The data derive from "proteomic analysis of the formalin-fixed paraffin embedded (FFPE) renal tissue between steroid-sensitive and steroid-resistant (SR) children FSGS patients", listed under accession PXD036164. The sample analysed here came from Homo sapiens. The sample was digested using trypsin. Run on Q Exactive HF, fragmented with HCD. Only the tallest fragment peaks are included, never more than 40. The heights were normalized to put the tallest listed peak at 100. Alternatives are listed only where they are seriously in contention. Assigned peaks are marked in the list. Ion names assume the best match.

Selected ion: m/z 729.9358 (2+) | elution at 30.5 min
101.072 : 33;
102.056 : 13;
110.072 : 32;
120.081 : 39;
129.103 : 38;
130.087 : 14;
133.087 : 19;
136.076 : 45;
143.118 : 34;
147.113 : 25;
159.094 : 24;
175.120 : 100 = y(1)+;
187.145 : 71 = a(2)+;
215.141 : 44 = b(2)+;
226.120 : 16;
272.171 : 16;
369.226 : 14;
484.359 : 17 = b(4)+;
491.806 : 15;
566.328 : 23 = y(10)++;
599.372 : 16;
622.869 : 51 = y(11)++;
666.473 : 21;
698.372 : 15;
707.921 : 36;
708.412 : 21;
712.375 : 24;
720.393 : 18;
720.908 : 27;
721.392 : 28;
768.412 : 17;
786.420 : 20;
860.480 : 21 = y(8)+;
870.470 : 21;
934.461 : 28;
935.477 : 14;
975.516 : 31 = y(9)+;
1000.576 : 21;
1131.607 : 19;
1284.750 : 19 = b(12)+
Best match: TILK(me2)DATLTALDR
Reliability: about even, 40%
Also possible: -
Observed mass: 1457.857 Da